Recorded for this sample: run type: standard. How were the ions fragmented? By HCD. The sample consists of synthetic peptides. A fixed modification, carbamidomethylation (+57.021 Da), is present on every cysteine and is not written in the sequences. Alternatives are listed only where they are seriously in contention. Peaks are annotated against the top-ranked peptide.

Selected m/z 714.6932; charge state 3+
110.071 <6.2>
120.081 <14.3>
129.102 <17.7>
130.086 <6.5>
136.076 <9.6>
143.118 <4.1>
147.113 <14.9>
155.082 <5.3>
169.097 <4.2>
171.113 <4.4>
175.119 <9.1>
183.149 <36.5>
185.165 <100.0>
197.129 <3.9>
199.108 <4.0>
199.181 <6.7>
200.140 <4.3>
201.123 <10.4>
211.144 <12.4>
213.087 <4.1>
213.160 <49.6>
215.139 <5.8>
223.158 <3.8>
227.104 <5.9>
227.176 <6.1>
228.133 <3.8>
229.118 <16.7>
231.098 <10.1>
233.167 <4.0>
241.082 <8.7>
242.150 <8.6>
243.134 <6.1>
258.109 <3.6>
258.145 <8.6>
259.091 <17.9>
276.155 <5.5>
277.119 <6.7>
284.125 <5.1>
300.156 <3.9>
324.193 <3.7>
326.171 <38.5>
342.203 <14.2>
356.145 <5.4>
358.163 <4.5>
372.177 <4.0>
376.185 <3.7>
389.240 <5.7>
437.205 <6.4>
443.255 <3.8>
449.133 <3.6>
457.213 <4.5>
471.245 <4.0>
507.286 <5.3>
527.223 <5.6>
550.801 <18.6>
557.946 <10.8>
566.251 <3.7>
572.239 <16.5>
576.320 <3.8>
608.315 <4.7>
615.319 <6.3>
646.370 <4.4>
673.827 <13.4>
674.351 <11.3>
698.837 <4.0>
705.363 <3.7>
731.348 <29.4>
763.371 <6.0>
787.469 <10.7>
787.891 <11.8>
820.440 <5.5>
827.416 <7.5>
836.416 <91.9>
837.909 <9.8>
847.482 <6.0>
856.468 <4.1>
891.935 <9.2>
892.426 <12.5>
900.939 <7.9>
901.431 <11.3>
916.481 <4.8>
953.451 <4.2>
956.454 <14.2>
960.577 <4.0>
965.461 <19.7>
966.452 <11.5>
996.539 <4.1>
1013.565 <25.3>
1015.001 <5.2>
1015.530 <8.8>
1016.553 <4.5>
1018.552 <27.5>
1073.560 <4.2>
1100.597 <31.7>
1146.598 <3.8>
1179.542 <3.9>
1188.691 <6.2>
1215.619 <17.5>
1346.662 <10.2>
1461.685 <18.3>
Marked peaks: y1-H2O 129.102; y1-NH3 130.086; y1 147.113; internal PI-CO 183.149; a2 185.165; internal EP-CO 199.108; internal VE-CO 201.123; internal PI 211.144; b2 213.160; internal EI-CO 215.139; internal EP 227.104; internal VE 229.118; internal EE-CO 231.098; internal EE-H2O 241.082; internal EI 243.134; y2-H2O 258.145; internal EE 259.091; y2 276.155; b3-H2O 324.193; internal PID 326.171; b3 342.203; internal EEP 356.145; internal VEE 358.163; internal ELE 372.177; y3 389.240; internal DMDS 449.133; internal PIDM 457.213; b4 471.245; y8^2 507.286; y9^2 550.801; internal PIDMD 572.239; y10^2 608.315; y12^2 731.348; y6 787.469; y13^2 787.891; y14-H2O^2 827.416; y14^2 836.416; y15-H2O^2 891.935; y15-NH3^2 892.426; y15^2 900.939; y16-H2O^2 956.454; y16^2 965.461; y8-NH3 996.539; y8 1013.565; y17^2 1015.001; y9 1100.597; y10 1215.619; y11 1346.662; y12 1461.685
Putative peptide: LVEEPIDMDSPEIRELEK
Confidence: high, 99%
PTMs: none | Explained intensity: 71% | Bond coverage: 14 of 17 | Observed mass: 2141.058 Da | Residues the ladder does not order: P11-E12, I13-E15